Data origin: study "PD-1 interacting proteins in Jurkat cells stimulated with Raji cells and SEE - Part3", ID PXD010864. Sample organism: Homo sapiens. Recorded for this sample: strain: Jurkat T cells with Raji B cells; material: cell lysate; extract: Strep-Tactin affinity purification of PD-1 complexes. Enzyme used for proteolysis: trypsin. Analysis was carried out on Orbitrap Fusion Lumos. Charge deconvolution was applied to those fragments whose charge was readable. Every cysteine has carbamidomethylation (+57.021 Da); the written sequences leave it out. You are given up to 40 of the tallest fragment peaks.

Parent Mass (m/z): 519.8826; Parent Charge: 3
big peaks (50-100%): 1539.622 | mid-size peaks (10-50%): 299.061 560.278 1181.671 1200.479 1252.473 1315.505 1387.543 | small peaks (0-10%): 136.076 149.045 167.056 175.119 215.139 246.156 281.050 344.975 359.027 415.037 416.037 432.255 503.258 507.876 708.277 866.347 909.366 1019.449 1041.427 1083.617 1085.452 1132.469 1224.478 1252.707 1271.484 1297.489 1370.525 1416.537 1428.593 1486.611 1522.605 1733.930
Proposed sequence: ELDDATEANEGLSR with a calcium ion in place of two protons (+37.947 Da); the site is not settled 0.40
Precursor neutral mass: 1556.626 Da
Annotation: y1 at 175.119, a2 at 215.139, y4 at 432.255, y10 at 1085.452, y11 at 1200.479, y12-H2O at 1297.489, y12 at 1315.505, y13 at 1428.593